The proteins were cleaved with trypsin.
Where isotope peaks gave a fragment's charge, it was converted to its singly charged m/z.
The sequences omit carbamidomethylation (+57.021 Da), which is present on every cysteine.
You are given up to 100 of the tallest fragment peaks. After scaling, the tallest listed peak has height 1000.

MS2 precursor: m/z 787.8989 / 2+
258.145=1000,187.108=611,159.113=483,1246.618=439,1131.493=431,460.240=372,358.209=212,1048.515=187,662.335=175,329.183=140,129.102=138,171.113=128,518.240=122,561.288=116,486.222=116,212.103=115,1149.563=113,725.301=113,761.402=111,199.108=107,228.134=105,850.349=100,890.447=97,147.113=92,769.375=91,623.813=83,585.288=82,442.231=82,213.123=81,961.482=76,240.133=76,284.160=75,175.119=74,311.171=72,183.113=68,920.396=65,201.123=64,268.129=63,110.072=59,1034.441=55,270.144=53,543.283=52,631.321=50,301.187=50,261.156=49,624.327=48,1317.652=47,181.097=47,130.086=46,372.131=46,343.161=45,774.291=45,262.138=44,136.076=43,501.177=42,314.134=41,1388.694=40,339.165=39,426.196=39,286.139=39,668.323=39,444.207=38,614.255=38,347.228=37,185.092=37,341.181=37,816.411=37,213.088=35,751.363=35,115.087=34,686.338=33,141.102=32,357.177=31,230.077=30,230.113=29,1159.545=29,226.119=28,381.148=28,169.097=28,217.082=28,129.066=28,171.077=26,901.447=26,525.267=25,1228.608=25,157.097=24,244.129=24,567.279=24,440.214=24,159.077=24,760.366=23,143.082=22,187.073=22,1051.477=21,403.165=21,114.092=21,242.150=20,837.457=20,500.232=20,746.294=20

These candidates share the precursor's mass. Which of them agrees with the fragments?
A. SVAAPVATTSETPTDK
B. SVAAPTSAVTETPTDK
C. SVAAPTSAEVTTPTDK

C (SVAAPTSAEVTTPTDK).

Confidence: 99%
What each peak is:
147.113  y1
262.138  y2
460.240  y4
561.288  y5
662.335  y6
761.402  y7
890.447  y8
961.482  y9
1048.515  y10
1149.563  y11
1246.618  y12
623.813  y12^2
1317.652  y13
1388.694  y14
187.108  b2
258.145  b3
329.183  b4
129.102  y1-H2O
130.086  y1-NH3
244.129  y2-H2O
442.231  y4-H2O
543.283  y5-H2O
1228.608  y12-H2O
686.338  y14-NH3^2
169.097  b2-H2O
240.133  b3-H2O
311.171  b4-H2O
159.113  a2
301.187  a4
115.087  AA-CO internal
143.082  AA internal
159.077  SA internal
171.113  VA internal
181.097  PT-H2O internal
183.113  VT-H2O internal
199.108  PT internal
201.123  VT internal
217.082  TD internal
242.150  VAA internal
268.129  PTS-H2O internal
270.144  APT internal
286.139  PTS internal
314.134  PTD internal
341.181  AAPT internal
357.177  APTS internal
486.222  PTSAE internal
585.288  PTSAEV internal